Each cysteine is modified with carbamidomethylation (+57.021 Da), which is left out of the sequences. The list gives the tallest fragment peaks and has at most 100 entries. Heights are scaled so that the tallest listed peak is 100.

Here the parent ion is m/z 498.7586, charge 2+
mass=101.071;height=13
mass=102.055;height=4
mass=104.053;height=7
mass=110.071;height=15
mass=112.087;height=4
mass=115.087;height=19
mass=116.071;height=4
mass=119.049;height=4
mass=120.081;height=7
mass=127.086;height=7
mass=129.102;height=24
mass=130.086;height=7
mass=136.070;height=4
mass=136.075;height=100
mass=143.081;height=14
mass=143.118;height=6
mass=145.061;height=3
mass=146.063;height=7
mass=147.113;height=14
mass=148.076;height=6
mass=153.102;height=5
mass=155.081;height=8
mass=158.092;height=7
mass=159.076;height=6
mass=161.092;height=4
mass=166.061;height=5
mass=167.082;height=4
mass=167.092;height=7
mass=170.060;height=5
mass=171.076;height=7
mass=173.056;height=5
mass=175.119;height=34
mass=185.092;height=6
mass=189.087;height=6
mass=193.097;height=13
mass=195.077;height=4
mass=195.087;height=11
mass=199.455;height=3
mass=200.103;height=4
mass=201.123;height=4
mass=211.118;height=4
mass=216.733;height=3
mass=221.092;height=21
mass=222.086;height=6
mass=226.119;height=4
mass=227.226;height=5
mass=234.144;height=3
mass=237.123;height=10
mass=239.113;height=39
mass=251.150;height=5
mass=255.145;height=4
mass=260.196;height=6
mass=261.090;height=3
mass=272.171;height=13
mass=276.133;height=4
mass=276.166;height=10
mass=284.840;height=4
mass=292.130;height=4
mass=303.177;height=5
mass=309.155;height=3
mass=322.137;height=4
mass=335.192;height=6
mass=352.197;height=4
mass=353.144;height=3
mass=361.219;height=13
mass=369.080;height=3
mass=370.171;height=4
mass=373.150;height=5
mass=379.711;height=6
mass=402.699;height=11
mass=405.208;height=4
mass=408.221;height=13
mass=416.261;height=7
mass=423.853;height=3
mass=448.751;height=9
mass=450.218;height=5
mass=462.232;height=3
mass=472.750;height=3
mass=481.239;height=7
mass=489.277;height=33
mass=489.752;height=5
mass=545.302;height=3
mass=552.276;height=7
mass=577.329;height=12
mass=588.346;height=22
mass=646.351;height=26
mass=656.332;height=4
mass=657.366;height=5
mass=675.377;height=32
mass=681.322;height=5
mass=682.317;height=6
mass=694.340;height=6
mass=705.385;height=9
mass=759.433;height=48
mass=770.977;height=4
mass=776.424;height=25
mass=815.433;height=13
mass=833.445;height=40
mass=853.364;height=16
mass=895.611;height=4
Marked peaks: {"175.119": "y1", "361.219": "y3", "489.277": "y4", "588.346": "y5", "675.377": "y6", "776.424": "y7", "833.445": "y8", "221.092": "b2", "322.137": "b3", "158.092": "y1-NH3", "657.366": "y6-H2O", "379.711": "y7-H2O^2+", "815.433": "y8-H2O", "408.221": "y8-H2O^2+", "193.097": "a2", "489.752": "prec-H2O^2+", "101.071": "Q immonium", "112.087": "R-NH3 immonium", "136.075": "Y immonium"}
Peptide: YGTSVQSVR
Chance of being right: 99%
Modified residues: none; Elemental formula: C42H69N13O15; Mass error: -1.0 ppm; Explained intensity: 40%; Bond coverage: 7 of 8; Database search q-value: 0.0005; Measured neutral mass: 995.503 Da; Termini: one end was not made by the enzyme; Stretches of unproven order: S7-V8

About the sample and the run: Sampled organism(s): Homo sapiens. Experimental condition: material: brain; extract: sarkosyl-insoluble fraction; clinical group: Parkinson's disease; method: label-free LC-MS/MS, Q Exactive Plus. Proteins were digested with trypsin. The peptide ions were fragmented by HCD.